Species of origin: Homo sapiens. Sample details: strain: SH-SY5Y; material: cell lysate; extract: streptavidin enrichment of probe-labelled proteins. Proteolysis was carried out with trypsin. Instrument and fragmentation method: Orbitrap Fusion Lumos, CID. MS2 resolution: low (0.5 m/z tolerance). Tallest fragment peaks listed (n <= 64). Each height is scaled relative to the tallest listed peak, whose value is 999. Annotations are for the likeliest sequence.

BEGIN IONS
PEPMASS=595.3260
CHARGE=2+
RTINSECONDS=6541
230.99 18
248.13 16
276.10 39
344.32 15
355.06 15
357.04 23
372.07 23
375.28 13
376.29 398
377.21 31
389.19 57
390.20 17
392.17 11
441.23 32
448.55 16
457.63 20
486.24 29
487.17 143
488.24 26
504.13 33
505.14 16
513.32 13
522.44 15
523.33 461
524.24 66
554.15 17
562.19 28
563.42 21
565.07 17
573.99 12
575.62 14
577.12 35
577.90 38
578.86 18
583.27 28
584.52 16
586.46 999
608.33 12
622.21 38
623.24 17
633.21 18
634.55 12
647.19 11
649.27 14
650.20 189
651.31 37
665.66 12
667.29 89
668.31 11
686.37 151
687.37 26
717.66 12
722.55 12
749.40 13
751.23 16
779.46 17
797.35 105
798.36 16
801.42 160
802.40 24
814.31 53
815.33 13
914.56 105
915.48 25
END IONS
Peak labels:
376.29	y1 +K[+229.1629]
523.33	y2 +F
686.37	y3 +Y
801.42	y4 +D
914.56	y5 +L
276.10	b2 +QF
389.19	b3 +L
504.13	b4 +D
667.29	b5 +Y
814.31	b6 +F
372.07	b3-NH3
486.24	b4-H2O
487.17	b4-NH3
650.20	b5-NH3
797.35	b6-NH3
586.46	prec-H2O²⁺
377.21	y1 isotope
390.20	b3 isotope
488.24	b4-NH3 isotope
524.24	y2 isotope
651.31	b5-NH3 isotope
687.37	y3 isotope
798.36	b6-NH3 isotope
802.40	y4 isotope
815.33	b6 isotope
915.48	y5 isotope
Putative IDs:
1) QFLDYFK[+229.1629] 0.98
Mods: a TMT 6/10/11-plex tag on K7
Chemical formula: C56[13C]4H85N10[15N]O14
Mass error: -0.6 ppm
Bonds covered: 5 of 6
Protein match: Ubiquitin-like modifier-activating enzyme 1 (UBA1, P22314)
Position in protein: 974-980
Taxon: Homo sapiens
Order not shown by the fragments: Q1-F2